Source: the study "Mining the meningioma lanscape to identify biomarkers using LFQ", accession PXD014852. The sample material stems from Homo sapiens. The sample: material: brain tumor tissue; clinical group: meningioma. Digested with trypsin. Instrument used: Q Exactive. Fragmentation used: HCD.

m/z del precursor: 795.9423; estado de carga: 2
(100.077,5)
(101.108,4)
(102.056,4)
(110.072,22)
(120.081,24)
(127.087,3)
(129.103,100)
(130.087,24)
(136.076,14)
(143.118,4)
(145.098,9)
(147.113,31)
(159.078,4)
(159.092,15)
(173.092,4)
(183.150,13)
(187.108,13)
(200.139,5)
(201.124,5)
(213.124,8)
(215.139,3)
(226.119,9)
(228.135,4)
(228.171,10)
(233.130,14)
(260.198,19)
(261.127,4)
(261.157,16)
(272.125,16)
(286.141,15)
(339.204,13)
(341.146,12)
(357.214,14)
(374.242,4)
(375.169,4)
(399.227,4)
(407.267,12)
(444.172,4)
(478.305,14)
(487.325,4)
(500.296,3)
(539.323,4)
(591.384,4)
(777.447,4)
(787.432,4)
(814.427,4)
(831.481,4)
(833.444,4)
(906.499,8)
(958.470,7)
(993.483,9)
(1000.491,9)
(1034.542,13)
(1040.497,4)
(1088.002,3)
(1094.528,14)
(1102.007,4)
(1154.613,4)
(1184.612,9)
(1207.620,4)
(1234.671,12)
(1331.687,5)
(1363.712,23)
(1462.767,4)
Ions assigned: 147.113 = y(1) | 260.198 = y(2) | 407.267 = y(3) | 478.305 = y(4) | 591.384 = y(5) | 777.447 = y(6) | 906.499 = y(7) | 1034.542 = y(8) | 1234.671 = y(10) | 1363.712 = y(11) | 1462.767 = y(12) | 228.171 = b(2) | 357.214 = b(3) | 814.427 = b(7) | 1000.491 = b(8) | 1184.612 = b(10) | 1331.687 = b(11) | 129.103 = y(1)-18 | 130.087 = y(1)-17 | 339.204 = b(3)-18 | 539.323 = b(5)-18 | 101.108 = a(1) | 787.432 = prec-17^2 | 444.172 = int(QEE(cam)) | 102.056 = imm(E) | 120.081 = imm(F)
Plausible peptides: {"KVESLQEE(cam)IAFLK": "85%"}
PTMs: carbamidomethylation on E8 | Precursor mass error: +2.2 ppm | Matched intensity: 56% | From protein: Vimentin (VIM, P08670) | Organism: Homo sapiens | Order not shown by the fragments: S4-L5